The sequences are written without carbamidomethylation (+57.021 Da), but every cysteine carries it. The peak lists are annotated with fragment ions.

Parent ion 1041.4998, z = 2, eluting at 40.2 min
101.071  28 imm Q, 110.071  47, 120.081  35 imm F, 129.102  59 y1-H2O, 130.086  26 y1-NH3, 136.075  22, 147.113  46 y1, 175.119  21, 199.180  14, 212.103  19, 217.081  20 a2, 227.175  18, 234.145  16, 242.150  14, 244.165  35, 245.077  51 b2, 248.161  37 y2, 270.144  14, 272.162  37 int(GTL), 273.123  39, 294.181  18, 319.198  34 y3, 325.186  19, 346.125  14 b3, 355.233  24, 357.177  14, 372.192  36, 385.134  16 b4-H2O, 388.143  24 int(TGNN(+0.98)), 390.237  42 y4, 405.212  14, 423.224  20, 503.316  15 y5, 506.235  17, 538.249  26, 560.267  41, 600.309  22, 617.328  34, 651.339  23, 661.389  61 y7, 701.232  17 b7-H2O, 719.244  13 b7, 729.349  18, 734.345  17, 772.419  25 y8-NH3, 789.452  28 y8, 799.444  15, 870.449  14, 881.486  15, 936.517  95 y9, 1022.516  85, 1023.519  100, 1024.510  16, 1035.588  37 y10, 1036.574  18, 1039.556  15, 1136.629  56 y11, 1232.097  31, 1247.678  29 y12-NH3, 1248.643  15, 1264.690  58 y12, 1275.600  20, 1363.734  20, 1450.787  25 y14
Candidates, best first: {"DETGNN(+0.98)SVQTVFQGTLAATK": "55%", "DETGN(+0.98)NSVQTVFQGTLAATK": "45%"}
Observed mass: 2080.985 Da

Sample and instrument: Source species: Homo sapiens. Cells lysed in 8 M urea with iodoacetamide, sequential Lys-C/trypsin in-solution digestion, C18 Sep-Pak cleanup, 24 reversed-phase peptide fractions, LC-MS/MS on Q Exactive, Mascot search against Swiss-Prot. Sample conditions: run type: fraction series; strain: MHCC97H; material: cells; health: hepatocellular carcinoma; method: Q Exactive, data-dependent LC-MS/MS. Fragmentation by HCD.